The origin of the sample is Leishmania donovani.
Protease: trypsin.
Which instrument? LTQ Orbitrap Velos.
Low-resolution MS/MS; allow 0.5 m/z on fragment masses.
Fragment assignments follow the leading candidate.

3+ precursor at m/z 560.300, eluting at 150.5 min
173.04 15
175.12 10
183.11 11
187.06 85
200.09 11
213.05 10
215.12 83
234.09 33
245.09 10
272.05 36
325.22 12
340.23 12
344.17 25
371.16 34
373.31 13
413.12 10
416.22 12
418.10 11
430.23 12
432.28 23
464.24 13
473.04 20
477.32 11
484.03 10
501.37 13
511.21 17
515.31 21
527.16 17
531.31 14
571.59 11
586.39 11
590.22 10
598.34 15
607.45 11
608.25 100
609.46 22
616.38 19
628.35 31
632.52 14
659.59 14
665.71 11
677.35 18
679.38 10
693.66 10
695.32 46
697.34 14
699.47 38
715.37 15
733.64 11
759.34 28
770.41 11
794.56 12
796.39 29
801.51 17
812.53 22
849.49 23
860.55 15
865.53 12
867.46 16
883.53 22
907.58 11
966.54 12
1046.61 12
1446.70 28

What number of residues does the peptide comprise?
It has 16 residues.

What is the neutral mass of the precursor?
1677.878 Da, the result of (m/z minus 1.00728) times 3.

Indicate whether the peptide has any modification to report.
No.

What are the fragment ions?
- 187.06: a_2
- 215.12: b_2
- 234.09: y_2
- 344.17: b_3
- 464.24: y_4
- 586.39: b_5
- 608.25: y_6
- 677.35: y_7-H2O
- 695.32: y_7
- 699.47: b_6
- 796.39: y_8
- 812.53: b_7
- 865.53: b_8-H2O
- 867.46: y_9
- 883.53: b_8
- 966.54: b_9-H2O
- 1446.70: y_14-H2O

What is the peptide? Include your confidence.
TIEEIILATSGSTESK (99%)